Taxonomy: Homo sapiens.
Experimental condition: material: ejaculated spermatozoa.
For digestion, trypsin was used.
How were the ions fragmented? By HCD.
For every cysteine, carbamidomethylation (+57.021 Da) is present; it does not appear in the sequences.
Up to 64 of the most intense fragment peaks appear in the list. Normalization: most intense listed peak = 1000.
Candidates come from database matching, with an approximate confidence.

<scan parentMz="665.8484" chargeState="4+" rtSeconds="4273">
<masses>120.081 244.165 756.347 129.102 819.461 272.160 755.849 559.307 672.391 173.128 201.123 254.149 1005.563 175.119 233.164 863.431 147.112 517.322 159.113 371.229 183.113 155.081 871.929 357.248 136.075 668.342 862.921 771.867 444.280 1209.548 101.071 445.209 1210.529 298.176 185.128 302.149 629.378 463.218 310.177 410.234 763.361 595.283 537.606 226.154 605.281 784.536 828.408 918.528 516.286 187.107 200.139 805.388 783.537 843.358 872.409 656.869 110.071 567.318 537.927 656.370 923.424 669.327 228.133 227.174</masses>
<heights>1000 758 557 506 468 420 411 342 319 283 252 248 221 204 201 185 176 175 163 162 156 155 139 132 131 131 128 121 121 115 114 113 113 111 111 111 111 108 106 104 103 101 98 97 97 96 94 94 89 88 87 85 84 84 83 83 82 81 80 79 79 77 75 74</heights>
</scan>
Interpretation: KNWEEVHKEFQSLSVFIDSIPK (0.99)
PTMs: none
Elemental formula: C123H186N30O36
Calculated monoisotopic mass: 2659.3646 Da
Mass error: -0.0 ppm
Backbone bonds with an ion: 10 of 21
Protein: Enkurin (ENKUR, Q8TC29)
Protein positions: 202-223
Protein's organism: Homo sapiens
Neutral mass: 2659.364 Da
Order taken from the database: K1-S12
Ions assigned: y(1) at 147.11, y(2) at 244.17, y(3) at 357.25, y(4) at 444.28, y(5) at 559.31, y(6) at 672.39, y(7) at 819.46, y(7)^2+ at 410.23, y(8) at 918.53, y(9) at 1005.56, b(12)^2+ at 771.87, b(13)^2+ at 828.41, b(14)^2+ at 871.93, y(1)-H2O at 129.10, y(2)-H2O at 226.15, b(12)-NH3^2+ at 763.36, b(14)-H2O^2+ at 862.92, int(SV-CO) at 159.11, int(SL-CO) at 173.13, int(SL-H2O) at 183.11, int(SV) at 187.11, int(SL) at 201.12, int(SIP) at 298.18, int(FIDS) at 463.22, immonium Q at 101.07, immonium H at 110.07, immonium F at 120.08